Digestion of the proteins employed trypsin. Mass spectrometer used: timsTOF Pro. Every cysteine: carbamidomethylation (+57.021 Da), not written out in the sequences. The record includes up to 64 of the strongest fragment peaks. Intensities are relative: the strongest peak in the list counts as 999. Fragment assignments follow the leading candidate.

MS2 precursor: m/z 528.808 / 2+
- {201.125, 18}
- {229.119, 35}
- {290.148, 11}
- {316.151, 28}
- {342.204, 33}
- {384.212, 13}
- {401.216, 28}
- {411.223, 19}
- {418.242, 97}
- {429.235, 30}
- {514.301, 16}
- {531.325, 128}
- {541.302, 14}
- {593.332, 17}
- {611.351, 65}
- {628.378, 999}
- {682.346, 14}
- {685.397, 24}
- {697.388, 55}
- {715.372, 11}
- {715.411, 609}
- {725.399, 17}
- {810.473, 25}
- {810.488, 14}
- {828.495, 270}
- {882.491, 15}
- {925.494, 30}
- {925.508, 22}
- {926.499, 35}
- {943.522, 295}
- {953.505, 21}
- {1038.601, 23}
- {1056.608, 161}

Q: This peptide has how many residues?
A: Residues: 9.

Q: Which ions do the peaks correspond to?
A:
  290.148 y2 +DR
  418.242 y3 +K
  531.325 y4 +I
  628.378 y5 +P
  715.411 y6 +S
  828.495 y7 +L
  943.522 y8 +D
  229.119 b2 +LD
  342.204 b3 +L
  429.235 b4 +S
  882.491 b8
  401.216 y3-NH3
  514.301 y4-NH3
  611.351 y5-NH3
  810.488 y7-H2O
  925.508 y8-H2O
  926.499 y8-NH3
  411.223 b4-H2O
  201.125 a2
  1056.608 precursor
  316.151 internal DLS

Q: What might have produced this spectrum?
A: LDLSPIKDR, probability 99%

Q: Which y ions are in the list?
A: y2, y3, y4, y5, y6, y7 and y8.

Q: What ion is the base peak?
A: m/z 628.378 = y5; the last 5 residues (PIKDR), charge 1+.